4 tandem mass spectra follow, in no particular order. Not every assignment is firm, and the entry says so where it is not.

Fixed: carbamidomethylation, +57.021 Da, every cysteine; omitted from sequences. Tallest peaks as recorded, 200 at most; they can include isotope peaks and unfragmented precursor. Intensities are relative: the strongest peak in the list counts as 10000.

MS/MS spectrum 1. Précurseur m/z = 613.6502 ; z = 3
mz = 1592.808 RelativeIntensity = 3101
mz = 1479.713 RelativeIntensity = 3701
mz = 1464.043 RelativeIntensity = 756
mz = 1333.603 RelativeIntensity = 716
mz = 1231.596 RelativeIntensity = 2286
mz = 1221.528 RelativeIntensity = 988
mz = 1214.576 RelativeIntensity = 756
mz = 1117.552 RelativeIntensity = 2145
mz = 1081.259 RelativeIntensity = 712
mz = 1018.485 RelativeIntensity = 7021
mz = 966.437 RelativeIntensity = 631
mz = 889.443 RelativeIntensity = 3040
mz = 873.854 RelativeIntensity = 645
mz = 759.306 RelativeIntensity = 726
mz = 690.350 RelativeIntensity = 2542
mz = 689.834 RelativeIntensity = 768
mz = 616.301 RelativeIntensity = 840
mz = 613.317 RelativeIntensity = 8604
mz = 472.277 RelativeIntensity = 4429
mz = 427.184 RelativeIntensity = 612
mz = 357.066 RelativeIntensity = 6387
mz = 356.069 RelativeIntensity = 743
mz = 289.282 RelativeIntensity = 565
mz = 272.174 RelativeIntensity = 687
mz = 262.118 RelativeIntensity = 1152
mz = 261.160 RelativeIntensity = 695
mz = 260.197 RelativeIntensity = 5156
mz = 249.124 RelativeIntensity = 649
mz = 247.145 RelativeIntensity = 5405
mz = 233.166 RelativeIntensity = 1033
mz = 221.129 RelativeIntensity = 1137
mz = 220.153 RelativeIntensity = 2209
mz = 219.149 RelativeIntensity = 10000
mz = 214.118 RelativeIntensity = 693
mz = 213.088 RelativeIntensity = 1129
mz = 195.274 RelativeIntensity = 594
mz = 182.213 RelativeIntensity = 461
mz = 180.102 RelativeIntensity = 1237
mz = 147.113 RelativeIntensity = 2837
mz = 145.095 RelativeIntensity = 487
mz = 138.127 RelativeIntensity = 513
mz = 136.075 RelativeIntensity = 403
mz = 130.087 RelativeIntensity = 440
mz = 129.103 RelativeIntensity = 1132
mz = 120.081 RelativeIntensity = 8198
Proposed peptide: VFLTFNVECEKPDIK
Match confidence: 0.99
PTMs: only the fixed ones; Source protein: Uncharacterized protein CG16817-like (LOC113492686, A0A7E5VCR1); Residues: 21-35; Observed mass: 1837.929 Da
Annotated peaks:
F immonium 120.081
y_1-H2O+ 129.103
y_1-NH3+ 130.087
y_1+ 147.113
int(PD) 213.088
int(NV) 214.118
a_2+ 219.149
a_2+ iso1 220.153
int(TF-CO) 221.129
int(FL-CO) 233.166
b_2+ 247.145
int(TF) 249.124
y_2+ 260.197
int(FL) 261.160
int(FN) 262.118
y_4+ 472.277
y_10++ 616.301
y_11++ 689.834
y_7+ 889.443
y_8+ 1018.485
y_9+ 1117.552
y_10-NH3+ 1214.576
y_10+ 1231.596
y_12+ 1479.713
y_13+ 1592.808

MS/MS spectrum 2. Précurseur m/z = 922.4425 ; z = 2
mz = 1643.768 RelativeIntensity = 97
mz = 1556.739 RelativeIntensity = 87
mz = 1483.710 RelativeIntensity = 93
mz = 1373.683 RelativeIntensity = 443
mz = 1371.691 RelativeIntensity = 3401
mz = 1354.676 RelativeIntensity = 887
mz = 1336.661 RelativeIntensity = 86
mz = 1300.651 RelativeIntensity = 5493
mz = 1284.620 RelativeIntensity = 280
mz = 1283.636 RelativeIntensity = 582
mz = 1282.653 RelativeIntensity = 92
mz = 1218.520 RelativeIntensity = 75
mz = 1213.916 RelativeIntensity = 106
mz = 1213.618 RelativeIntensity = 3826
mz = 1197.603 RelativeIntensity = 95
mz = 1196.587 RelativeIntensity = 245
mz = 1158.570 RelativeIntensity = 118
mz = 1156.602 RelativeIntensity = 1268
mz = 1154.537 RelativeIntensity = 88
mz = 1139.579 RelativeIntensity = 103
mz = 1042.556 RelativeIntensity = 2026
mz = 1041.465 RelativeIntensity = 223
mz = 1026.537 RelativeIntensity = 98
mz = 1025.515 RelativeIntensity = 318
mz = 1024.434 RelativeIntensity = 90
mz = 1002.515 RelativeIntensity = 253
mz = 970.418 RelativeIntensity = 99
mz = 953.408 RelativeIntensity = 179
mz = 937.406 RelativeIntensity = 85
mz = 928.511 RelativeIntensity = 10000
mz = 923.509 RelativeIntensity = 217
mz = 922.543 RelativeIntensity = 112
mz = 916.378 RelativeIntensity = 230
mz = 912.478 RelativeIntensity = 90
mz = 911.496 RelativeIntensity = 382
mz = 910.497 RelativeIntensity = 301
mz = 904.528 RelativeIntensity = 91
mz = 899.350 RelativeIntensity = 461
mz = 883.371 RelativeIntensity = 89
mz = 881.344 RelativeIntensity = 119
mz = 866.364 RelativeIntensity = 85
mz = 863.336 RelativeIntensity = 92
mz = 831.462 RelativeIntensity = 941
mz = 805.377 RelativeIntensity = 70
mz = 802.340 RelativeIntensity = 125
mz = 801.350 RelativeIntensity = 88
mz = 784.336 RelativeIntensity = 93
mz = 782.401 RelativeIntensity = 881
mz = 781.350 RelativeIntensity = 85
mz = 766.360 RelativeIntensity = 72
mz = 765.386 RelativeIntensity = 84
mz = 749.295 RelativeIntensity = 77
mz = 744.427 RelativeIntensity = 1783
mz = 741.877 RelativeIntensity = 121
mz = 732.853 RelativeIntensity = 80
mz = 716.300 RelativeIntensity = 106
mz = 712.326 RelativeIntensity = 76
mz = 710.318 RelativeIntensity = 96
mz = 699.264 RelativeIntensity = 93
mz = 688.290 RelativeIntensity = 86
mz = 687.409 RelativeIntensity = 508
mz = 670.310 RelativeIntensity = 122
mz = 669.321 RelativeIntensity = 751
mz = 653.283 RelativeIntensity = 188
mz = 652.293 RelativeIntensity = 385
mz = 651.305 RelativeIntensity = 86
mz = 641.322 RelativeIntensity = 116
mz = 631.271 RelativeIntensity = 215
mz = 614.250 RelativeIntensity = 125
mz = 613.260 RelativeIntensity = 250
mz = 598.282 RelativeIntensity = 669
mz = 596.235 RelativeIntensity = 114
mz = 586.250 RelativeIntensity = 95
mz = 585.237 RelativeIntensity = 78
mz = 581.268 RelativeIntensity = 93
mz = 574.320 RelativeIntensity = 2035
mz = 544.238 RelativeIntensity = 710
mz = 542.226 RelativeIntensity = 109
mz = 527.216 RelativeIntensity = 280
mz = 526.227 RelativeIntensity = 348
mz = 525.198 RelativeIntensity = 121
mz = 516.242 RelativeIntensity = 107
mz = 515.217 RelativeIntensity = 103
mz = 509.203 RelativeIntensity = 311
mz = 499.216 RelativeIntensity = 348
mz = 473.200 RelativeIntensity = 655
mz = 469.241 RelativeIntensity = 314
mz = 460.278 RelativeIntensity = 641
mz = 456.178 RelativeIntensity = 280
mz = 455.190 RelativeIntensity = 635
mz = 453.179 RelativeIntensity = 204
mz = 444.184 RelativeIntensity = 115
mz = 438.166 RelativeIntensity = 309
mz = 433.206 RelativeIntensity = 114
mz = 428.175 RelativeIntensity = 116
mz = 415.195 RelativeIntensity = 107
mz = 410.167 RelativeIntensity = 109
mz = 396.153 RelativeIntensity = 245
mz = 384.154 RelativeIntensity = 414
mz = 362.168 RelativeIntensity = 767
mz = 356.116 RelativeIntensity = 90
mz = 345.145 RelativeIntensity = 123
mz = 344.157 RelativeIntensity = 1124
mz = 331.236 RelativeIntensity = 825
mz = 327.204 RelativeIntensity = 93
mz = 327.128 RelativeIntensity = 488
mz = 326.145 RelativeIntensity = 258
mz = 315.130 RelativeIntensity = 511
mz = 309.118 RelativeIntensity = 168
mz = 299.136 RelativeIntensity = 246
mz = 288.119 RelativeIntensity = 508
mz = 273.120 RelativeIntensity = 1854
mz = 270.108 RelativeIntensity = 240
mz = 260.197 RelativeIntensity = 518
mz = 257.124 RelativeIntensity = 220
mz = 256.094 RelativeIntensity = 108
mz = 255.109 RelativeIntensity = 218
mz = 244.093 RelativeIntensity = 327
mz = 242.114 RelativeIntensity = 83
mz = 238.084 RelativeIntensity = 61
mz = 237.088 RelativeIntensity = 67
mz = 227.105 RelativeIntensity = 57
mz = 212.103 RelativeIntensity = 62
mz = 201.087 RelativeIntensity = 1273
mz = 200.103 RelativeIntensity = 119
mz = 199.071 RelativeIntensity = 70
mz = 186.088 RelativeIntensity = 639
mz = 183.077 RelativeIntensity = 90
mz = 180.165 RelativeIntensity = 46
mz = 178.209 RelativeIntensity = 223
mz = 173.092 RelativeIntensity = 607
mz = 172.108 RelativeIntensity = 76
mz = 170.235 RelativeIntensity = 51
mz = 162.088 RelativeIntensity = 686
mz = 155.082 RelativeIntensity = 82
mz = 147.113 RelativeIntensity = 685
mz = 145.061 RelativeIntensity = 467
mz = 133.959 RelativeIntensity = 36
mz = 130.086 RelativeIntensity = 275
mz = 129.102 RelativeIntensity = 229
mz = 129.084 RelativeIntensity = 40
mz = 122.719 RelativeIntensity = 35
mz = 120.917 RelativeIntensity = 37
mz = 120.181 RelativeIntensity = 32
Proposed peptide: AESGQASGNNPSGLNEAIK
Match confidence: 0.99
PTMs: none; Source protein: Alanine--tRNA ligase (LOC113501557, A0A7E5WDQ2); Residues: 937-955; Observed mass: 1842.870 Da
Annotated peaks:
y_1-H2O+ 129.102
y_1-NH3+ 130.086
int(SG) 145.061
y_1+ 147.113
int(QA-CO) 172.108
a_2+ 173.092
b_2-H2O+ 183.077
int(GQ) 186.088
int(QA) 200.103
b_2+ 201.087
int(NP) 212.103
int(PSG) 242.114
int(NE) 244.093
int(SGQ-H2O) 255.109
int(GQA) 257.124
y_2+ 260.197
b_3-H2O+ 270.108
int(SGQ) 273.120
b_3+ 288.119
int(NPS) 299.136
int(NEA) 315.130
int(NNP) 326.145
b_4-H2O+ 327.128
y_3+ 331.236
int(SGQA) 344.157
b_4+ 345.145
b_5-H2O+ 455.190
b_5-NH3+ 456.178
y_4+ 460.278
int(PSGLN) 469.241
b_5+ 473.200
a_6+ 516.242
b_6-H2O+ 526.227
b_6-NH3+ 527.216
b_6+ 544.238
y_5+ 574.320
int(PSGLNE) 598.282
b_7-H2O+ 613.260
b_7+ 631.271
y_6+ 687.409
b_8+ 688.290
y_7+ 744.427
b_9+ 802.340
y_8+ 831.462
b_10-NH3+ 899.350
y_9-H2O+ 910.497
b_10+ 916.378
y_9+ 928.511
y_10+ 1042.556
y_11-NH3+ 1139.579
y_11+ 1156.602
y_12-NH3+ 1196.587
y_12+ 1213.618
y_13-H2O+ 1282.653
y_13-NH3+ 1283.636
y_13+ 1300.651
y_14+ 1371.691

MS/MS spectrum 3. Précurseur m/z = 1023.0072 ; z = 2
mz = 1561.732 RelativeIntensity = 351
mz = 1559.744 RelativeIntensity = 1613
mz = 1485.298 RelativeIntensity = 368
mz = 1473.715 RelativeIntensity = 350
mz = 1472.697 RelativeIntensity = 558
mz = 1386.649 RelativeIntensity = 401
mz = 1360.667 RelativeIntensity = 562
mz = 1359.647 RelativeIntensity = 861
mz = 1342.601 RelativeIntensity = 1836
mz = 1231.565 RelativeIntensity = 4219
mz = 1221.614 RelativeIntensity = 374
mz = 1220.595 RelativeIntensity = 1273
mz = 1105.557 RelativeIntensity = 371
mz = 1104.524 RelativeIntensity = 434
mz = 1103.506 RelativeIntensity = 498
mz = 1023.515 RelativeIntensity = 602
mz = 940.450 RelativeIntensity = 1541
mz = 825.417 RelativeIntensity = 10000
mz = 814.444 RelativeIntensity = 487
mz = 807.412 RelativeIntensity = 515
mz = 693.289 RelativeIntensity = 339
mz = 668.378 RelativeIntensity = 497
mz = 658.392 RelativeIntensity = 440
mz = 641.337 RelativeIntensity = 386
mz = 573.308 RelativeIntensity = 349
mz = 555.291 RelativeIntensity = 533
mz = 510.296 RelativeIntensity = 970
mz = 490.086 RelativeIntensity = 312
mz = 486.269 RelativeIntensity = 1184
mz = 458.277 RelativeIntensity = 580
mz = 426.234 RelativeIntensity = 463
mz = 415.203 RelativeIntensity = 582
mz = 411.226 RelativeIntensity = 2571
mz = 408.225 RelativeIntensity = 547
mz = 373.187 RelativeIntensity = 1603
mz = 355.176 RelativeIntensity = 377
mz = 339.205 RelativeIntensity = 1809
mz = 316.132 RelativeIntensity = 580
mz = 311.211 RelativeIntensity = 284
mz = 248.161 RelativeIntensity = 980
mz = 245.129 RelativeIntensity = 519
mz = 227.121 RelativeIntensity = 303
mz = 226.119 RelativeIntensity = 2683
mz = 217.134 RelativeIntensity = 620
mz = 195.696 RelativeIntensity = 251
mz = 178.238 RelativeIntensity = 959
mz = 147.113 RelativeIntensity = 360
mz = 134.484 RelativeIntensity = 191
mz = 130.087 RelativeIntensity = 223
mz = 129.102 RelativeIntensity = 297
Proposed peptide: FPQLSLQGAYDPSMVYTK
Match confidence: 0.99
PTMs: none; Source protein: Beta-hexosaminidase (LOC113498601, A0A7E5W1I2); Residues: 236-253; Observed mass: 2044.000 Da
Annotated peaks:
y_1-H2O+ 129.102
y_1-NH3+ 130.087
y_1+ 147.113
a_2+ 217.134
int(PQ) 226.119
int(PQ) iso1 227.121
b_2+ 245.129
y_2+ 248.161
int(PSM) 316.132
int(PQL) 339.205
b_3-H2O+ 355.176
b_3+ 373.187
y_3+ 411.226
int(PSMV) 415.203
int(PQLS) 426.234
a_4+ 458.277
b_4+ 486.269
y_4+ 510.296
b_5-H2O+ 555.291
b_5+ 573.308
y_5+ 641.337
b_6-H2O+ 668.378
y_7-H2O+ 807.412
b_7+ 814.444
y_7+ 825.417
y_8+ 940.450
y_9+ 1103.506
b_10+ 1105.557
b_11+ 1220.595
y_11+ 1231.565
y_12-NH3+ 1342.601
y_12+ 1359.647
b_13-H2O+ 1386.649
y_13+ 1472.697
y_14+ 1559.744

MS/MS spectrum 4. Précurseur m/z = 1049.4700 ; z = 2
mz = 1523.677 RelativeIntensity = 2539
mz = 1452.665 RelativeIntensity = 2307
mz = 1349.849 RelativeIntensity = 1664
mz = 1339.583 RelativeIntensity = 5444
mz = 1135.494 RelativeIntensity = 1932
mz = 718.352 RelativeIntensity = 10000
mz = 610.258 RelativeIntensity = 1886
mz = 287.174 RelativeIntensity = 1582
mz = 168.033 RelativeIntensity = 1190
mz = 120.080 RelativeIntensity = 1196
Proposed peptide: EWGTTALTFEEDPEPYGR
Match confidence: 0.60
Observed mass: 2096.925 Da
Annotated peaks:
F immonium 120.080
y_6+ 718.352
y_11+ 1339.583
y_12+ 1452.665
y_13+ 1523.677

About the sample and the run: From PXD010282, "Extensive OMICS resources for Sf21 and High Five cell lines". The study covers Spodoptera frugiperda and Trichoplusia ni. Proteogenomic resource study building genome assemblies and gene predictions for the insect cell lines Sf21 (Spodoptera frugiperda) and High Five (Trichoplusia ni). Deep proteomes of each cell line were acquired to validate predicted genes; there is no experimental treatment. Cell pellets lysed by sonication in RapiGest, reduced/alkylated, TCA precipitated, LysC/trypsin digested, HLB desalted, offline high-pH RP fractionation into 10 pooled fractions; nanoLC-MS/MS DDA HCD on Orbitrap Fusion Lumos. The protease used was trypsin. Where isotope peaks gave a fragment's charge, it was converted to its singly charged m/z.